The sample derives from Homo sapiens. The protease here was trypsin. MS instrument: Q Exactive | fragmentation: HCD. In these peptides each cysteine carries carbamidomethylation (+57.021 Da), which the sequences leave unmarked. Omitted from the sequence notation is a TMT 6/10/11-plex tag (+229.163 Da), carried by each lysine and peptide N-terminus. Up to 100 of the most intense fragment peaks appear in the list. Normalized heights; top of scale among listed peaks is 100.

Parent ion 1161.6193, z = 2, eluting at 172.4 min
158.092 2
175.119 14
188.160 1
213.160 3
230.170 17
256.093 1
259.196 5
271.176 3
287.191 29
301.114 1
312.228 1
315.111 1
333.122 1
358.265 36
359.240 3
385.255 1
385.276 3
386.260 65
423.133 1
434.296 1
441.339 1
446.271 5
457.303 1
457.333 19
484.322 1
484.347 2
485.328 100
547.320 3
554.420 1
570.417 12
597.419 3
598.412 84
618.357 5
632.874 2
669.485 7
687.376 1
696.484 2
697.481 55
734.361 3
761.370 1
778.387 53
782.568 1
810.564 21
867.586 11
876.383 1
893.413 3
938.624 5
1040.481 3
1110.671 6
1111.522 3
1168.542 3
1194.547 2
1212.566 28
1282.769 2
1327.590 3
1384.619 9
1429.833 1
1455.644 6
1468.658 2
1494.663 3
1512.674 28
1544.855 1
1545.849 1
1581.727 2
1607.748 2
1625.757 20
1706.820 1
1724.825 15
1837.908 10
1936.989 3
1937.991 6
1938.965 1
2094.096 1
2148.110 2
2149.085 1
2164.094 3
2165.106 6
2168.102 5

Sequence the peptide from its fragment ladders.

Neutral precursor mass: 2321.224 Da, from m/z 1161.6193 at charge 2+.

With water plus a proton (19.018) as the starting point, the y ladder from the C-terminus reads:
y1 175.119: +156.101 = R
y3 359.240: +184.121 = a gap that may be A + L/I (this step gives no order)
y4 446.271: +87.031 = S
y5 547.320: +101.049 = T
y6 618.357: +71.037 = A
y7 778.387: +160.030 = C(+57.02)
y8 893.413: +115.026 = D
y9 1040.481: +147.068 = F
y10 1111.522: +71.041 = A
y11 1212.566: +101.044 = T
y12 1327.590: +115.024 = D
y13 1384.619: +57.029 = G
y14 1455.644: +71.025 = A
y15 1512.674: +57.030 = G
y16 1625.757: +113.083 = L/I
y17 1724.825: +99.068 = V
y18 1837.908: +113.083 = L/I
y19 1936.989: +99.081 = V
MH+ minus the last y ion: 385.24 = a gap that may be G + V, after taking off the terminal +229.16 (this step gives no order)

b ladder, starting at 1.007 for a proton, read from the N-terminus:
b1 287.191: +286.184 = G with the terminal +229.16
b2 386.260: +99.069 = V
b3 485.328: +99.068 = V
b4 598.412: +113.084 = L/I
b5 697.481: +99.069 = V
b6 810.564: +113.083 = L/I
b7 867.586: +57.022 = G
b8 938.624: +71.038 = A
b10 1110.671: +172.047 = a gap that may be D + G (this step gives no order)
b 1429.833: +319.162 = a gap that may be R + Y (this step gives no order)
b 1544.855: +115.022 = D
b 2148.110: +603.255 = a gap (residues unknown)
The whole peptide (MH+ - H2O) lies 156.11 above the last b ion, matching R

The steps fix GVVLVLGAGDTAFDCATS[184.121]R, where a mass stands for residues that they leave open. L is written for L/I.

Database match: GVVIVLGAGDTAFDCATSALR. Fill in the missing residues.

Gap 184.121 -> AL (184.121)
The peptide's calculated mass is 2321.225 Da.

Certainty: 99%
Annotation:
158.09  y1-NH3
175.12  y1
213.16  VI internal
230.17  intact tag
259.20  a1
271.18  y2-NH3
287.19  b1
301.11  GAGD internal
312.23  VVI internal
315.11  CAT-H2O internal
333.12  CAT internal
358.27  a2
359.24  y3
386.26  b2
423.13  FDC internal
446.27  y4
457.33  a3
485.33  b3
547.32  y5
570.42  a4
598.41  b4
618.36  y6
669.49  a5
697.48  b5
778.39  y7
782.57  a6
810.56  b6
867.59  b7
876.38  y8-NH3
893.41  y8
938.62  b8
1040.48  y9
1110.67  b10
1111.52  y10
1194.55  y11-H2O
1212.57  y11
1327.59  y12
1384.62  y13
1429.83  b13
1455.64  y14
1494.66  y15-H2O
1512.67  y15
1544.86  b14
1545.85  b14 isotope
1607.75  y16-H2O
1625.76  y16
1706.82  y17-H2O
1724.83  y17
1837.91  y18
1936.99  y19
1937.99  y19 isotope
2148.11  b20